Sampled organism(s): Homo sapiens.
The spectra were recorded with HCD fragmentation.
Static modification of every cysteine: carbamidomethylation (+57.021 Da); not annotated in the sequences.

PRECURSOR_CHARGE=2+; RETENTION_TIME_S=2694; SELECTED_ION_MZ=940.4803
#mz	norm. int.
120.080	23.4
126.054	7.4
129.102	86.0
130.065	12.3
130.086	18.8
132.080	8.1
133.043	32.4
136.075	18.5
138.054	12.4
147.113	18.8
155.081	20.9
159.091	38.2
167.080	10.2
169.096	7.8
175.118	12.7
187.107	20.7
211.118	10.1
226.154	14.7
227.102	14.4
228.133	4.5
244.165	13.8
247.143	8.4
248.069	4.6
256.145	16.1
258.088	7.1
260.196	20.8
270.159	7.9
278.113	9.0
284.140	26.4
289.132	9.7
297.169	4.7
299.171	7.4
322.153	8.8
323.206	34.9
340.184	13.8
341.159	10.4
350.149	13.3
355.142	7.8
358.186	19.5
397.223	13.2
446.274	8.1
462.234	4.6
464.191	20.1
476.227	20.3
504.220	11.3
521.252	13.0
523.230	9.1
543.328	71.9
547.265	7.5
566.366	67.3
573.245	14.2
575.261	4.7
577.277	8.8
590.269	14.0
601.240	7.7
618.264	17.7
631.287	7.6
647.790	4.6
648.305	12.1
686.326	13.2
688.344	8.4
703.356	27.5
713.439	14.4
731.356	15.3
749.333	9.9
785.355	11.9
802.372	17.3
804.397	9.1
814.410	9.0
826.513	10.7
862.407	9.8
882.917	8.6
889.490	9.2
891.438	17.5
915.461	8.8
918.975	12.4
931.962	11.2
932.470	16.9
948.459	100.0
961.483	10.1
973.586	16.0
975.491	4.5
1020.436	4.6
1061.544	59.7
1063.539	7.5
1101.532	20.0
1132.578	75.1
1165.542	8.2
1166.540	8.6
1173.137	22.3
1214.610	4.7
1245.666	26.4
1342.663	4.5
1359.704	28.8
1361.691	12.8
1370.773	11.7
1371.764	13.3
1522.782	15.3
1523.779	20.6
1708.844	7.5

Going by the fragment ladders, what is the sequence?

The precursor, m/z 940.4803 with charge state 2+, has neutral mass 1878.946 Da.

We read the y series from the C-terminus, starting from water plus a proton (19.018):
y1 147.113: +128.095 = K
y2 260.196: +113.083 = L/I
y3 446.274: +186.078 = W
y4 543.328: +97.054 = P
y5 703.356: +160.028 = C(+57.02)
y6 804.397: +101.041 = T
y7 891.438: +87.041 = S
y8 948.459: +57.021 = G
y9 1061.544: +113.085 = L/I
y10 1132.578: +71.034 = A
y11 1245.666: +113.088 = L/I
y12 1359.704: +114.038 = N
y13 1522.782: +163.078 = Y
y14 1708.844: +186.062 = W
Subtract the last y ion from the whole peptide (MH+): 171.11 = K with the terminal +43.01

b series, read from the N-terminus, starting from a proton (1.007):
b? 358.186: +357.179 = a gap, not read here
b? 521.252: +163.066 = Y

The sequence assigned to this spectrum is (+43.01)-KWYNLAIGSTCPWLK, and its computed mass is 1878.945 Da. Telling L from I takes more than these masses.

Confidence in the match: 99%
Matched peaks:
948.459 y8
129.102 y1-H2O
1132.578 y10
543.328 y4
1061.544 y9
159.091 immonium W
133.043 immonium C(cam)
1359.704 y12
703.356 y5
284.140 internal PW
1245.666 y11
260.196 y2
1523.779 y13 isotope
464.191 internal WYN
358.186 b2
147.113 y1
130.086 y1-NH3
136.075 immonium Y
618.264 b4-NH3
891.438 y7
802.372 b13-NH3²⁺
932.470 p-NH3²⁺ isotope
256.145 internal PW-CO
1522.782 y13
731.356 b5-NH3
350.149 internal WY
686.326 y5-NH3
397.223 internal PWL
521.252 b3
504.220 b3-NH3
931.962 p-NH3²⁺
341.159 b2-NH3
804.397 y6
278.113 internal YN
915.461 b7-NH3
322.153 internal WY-CO
577.277 internal WYNL
446.274 y3
1708.844 y14
299.171 internal NLA
258.088 internal CP
462.234 internal YNLA
228.133 internal NL